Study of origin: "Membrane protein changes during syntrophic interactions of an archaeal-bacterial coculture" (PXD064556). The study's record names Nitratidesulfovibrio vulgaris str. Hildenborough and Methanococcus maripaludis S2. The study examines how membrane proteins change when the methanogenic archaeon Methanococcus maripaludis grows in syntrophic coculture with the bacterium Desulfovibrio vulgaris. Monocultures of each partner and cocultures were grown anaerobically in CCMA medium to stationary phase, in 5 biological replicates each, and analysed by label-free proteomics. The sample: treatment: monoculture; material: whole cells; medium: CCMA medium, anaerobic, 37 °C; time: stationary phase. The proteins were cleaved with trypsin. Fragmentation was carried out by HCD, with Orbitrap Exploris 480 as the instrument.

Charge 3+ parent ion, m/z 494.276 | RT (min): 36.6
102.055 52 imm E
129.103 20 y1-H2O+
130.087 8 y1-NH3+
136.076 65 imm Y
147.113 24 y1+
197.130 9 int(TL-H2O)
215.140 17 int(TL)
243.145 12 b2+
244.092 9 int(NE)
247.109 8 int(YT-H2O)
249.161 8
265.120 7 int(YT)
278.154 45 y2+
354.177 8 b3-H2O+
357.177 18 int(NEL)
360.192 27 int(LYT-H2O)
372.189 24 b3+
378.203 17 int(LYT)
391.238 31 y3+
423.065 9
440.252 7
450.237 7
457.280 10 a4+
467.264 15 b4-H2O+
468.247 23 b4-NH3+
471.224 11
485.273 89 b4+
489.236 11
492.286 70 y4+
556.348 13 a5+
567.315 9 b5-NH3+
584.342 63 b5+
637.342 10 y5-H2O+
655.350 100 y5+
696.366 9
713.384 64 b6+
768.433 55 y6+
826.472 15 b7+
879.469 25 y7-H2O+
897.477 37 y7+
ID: KNELVELYTLMK
Probability: 50%
Alternatives: KNELVEIYTLMK 50%
Neutral mass: 1479.806 Da